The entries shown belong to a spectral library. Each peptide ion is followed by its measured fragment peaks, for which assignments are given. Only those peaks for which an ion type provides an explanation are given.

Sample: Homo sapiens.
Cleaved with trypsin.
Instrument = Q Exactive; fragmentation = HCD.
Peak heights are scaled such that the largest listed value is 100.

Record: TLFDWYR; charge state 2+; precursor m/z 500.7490
74.061 [7] "a1"
86.097 [100] "imm L/I"
88.040 [3] "imm D"
112.087 [2] "imm R-NH3"
120.081 [26] "imm F"
136.076 [12] "imm Y"
158.093 [2] "y1-NH3"
159.092 [7] "imm W"
175.119 [17] "y1"
187.144 [41] "a2"
197.129 [2] "b2-H2O"
215.139 [9] "b2"
524.260 [4] "y3"
639.282 [3] "y4"
786.357 [5] "y5"
Reliability: 95%

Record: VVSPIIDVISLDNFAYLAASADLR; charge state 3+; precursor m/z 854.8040
183.149 [10] "int. PI-CO"
199.144 [26] "b2"
201.123 [22] "int. IS"
207.114 [5] "int. AY-CO"
211.144 [20] "int. PI"
213.160 [9] "int. VI"
230.077 [5] "int. DN"
235.107 [5] "int. AY"
249.160 [8] "int. YL-CO"
271.175 [6] "y2-NH3"
277.156 [6] "int. YL"
286.176 [7] "b3"
288.203 [100] "y2"
298.176 [15] "int. SPI"
324.227 [5] "int. PII"
439.256 [24] "int. PIID"
474.266 [5] "y4"
538.320 [7] "int. PIIDV"
561.299 [19] "y5"
632.336 [52] "y6"
651.411 [5] "int. PIIDVI"
703.373 [68] "y7"
724.416 [8] "b7"
816.460 [41] "y8"
936.572 [8] "b9"
979.515 [47] "y9"
1050.563 [30] "y10"
1197.636 [5] "y11"
1426.703 [9] "y13"
Reliability: 99%

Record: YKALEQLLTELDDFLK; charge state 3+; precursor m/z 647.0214
136.076 [100] "imm Y"
147.113 [58] "y1"
157.134 [12] "int. AL-CO"
185.128 [21] "int. AL"
187.145 [14] "int. LT-CO"
197.128 [14] "int. LT-H2O"
201.123 [17] "int. LD-CO"
204.134 [25] "y3^2"
215.140 [19] "int. LT"
229.119 [15] "int. LD"
231.098 [20] "int. TE"
242.151 [13] "int. QL"
260.197 [21] "y2"
292.164 [17] "b2"
314.171 [13] "int. ALE"
344.146 [12] "int. LDD"
344.182 [12] "int. LTE"
367.193 [11] "b6^2"
371.193 [16] "int. LEQ"
407.262 [14] "y3"
442.228 [18] "int. ALEQ"
522.289 [14] "y4"
637.324 [51] "y5"
733.388 [49] "b6"
750.406 [56] "y6"
846.472 [58] "b7"
879.449 [27] "y7"
888.502 [15] "y15^2"
980.491 [87] "y8"
1093.571 [13] "y9"
Reliability: 99%

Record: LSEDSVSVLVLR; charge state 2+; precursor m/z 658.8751
102.055 [47] "imm E"
112.087 [15] "imm R-NH3"
173.129 [62] "a2"
175.119 [100] "y1"
183.113 [34] "b2-H2O"
201.123 [70] "b2"
288.202 [21] "y2"
332.109 [17] "int. SED"
500.355 [19] "y4"
686.456 [71] "y6"
785.521 [26] "y7"
872.555 [30] "y8"
987.584 [46] "y9"
1116.623 [30] "y10"
Reliability: 99%

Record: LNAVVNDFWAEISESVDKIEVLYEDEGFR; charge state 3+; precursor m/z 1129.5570
285.157 [16] "int. NAV"
299.171 [100] "b3"
313.185 [20] "int. VVN"
370.246 [17] "a4"
377.144 [9] "int. NDF"
379.208 [9] "y3"
384.223 [9] "int. NAVV"
398.241 [23] "b4"
508.253 [24] "y4"
623.281 [9] "y5"
752.319 [9] "y6"
915.385 [27] "y7"
1028.466 [24] "y8"
1064.527 [7] "y18^2"
1127.544 [18] "y9"
1256.579 [27] "y10"
1257.589 [28] "y21^2"
1369.665 [18] "y11"
1445.673 [12] "y24^2"
1495.699 [17] "b26-H2O^2"
1496.232 [14] "b26-NH3^2"
1497.761 [18] "y12"
1612.793 [14] "y13"
1798.870 [15] "y15"
1927.920 [9] "y16"
2014.976 [22] "y17"
2128.049 [9] "y18"
2328.108 [8] "y20"
Reliability: 99%

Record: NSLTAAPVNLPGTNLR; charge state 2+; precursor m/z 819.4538
141.103 [4] "int. AP-CO"
155.081 [5] "int. PG"
169.098 [11] "int. AP"
173.128 [4] "int. SL-CO"
174.088 [4] "a2"
175.119 [23] "y1"
183.113 [5] "int. SL-H2O"
201.124 [7] "int. SL"
202.082 [6] "b2"
215.139 [6] "int. LT"
216.098 [4] "int. TN"
268.165 [6] "int. APV"
297.154 [4] "b3-H2O"
311.170 [5] "int. PVN"
315.166 [16] "b3"
398.203 [5] "b4-H2O"
469.244 [5] "b5-H2O"
541.270 [5] "b6-NH3"
558.296 [4] "b6"
657.370 [25] "y6"
737.396 [12] "b8-NH3"
770.449 [5] "y7"
884.495 [7] "y8"
1063.595 [4] "y10-NH3"
1080.619 [100] "y10"
1151.655 [19] "y11"
1222.676 [13] "y12"
1323.751 [16] "y13"
Reliability: 99%